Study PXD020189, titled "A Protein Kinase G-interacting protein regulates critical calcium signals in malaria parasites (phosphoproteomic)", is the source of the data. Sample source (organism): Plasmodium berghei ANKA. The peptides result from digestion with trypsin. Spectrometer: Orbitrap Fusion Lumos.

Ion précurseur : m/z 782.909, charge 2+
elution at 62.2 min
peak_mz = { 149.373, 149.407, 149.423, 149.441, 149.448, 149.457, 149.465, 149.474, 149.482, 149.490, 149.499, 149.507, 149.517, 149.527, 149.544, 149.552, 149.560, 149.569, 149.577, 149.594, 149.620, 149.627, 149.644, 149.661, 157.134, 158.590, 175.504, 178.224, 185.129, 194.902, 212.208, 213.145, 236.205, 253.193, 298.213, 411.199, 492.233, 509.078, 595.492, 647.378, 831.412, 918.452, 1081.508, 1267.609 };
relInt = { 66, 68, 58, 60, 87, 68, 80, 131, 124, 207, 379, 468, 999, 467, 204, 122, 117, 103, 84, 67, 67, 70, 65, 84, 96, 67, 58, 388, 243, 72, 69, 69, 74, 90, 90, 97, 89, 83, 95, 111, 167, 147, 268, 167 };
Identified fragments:
y4	492.233
y7 +PIE	831.412
y8 +S	918.452
y9 +Y	1081.508
y11 +SV	1267.609
b2 +AL	185.129
b3 +L	298.213
b6 +SVY	647.378
a2	157.134
ID: ALLSVYSPIEETDK
How sure: 90%
Theoretical neutral mass: 1563.8032 Da; Protein match: Uncharacterized protein (PBANKA_1120100, A0A509AKU7); Residues: 267-280; Taxon: Plasmodium berghei; Order taken from the database: A1-L2, S4-V5, P8-E10, E11-K14